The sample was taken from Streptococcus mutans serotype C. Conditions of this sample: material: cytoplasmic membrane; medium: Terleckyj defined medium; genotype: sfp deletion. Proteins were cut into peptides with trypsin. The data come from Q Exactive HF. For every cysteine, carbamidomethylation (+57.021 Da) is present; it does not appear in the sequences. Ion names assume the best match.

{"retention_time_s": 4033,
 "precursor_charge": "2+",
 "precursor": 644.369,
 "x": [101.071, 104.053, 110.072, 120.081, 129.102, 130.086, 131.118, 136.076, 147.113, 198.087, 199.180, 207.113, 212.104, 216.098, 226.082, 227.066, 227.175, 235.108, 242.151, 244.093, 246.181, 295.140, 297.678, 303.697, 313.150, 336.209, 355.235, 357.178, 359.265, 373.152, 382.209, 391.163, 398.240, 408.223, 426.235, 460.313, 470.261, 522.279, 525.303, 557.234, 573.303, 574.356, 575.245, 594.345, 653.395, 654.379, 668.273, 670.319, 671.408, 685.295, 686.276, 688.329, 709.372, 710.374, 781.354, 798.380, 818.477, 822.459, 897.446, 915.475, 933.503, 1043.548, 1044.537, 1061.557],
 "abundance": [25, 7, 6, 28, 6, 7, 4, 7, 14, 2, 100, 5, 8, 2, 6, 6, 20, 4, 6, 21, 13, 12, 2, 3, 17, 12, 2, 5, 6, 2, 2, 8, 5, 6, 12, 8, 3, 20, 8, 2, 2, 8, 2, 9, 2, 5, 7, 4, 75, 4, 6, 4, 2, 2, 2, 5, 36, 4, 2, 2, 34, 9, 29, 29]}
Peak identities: 101.071 [imm(Q)], 120.081 [imm(F)], 129.102 [y(1)-H2O], 130.086 [y(1)-NH3], 147.113 [y(1)], 198.087 [internal NT-H2O], 199.180 [a(2)], 212.104 [internal PN], 216.098 [internal NT], 227.175 [b(2)], 242.151 [internal IQ], 244.093 [internal QD], 246.181 [y(2)], 295.140 [internal PNT-H2O], 313.150 [internal PNT], 336.209 [y(6)++], 355.235 [b(3)], 357.178 [internal IQD], 359.265 [y(3)], 391.163 [internal QDF], 426.235 [internal PNTI], 460.313 [y(4)], 470.261 [b(4)], 522.279 [y(9)-H2O++], 525.303 [internal PNTIV], 574.356 [y(5)], 653.395 [y(6)-H2O], 654.379 [y(6)-NH3], 671.408 [y(6)], 818.477 [y(7)], 933.503 [y(8)], 1043.548 [y(9)-H2O], 1044.537 [y(9)-NH3], 1061.557 [y(9)]
Candidate: LIQDFPNTIVK
Confidence: 0.99
Modified residues: none
Elemental formula: C60H98N14O17
Theoretical neutral mass: 1286.7234 Da
Explained intensity: 83%
Cleavages seen: 9 of 10
Protein: Arginine--tRNA ligase (argS, A0AAX1K168)
Organism: Streptococcus mutans
Residues the ladder does not order: none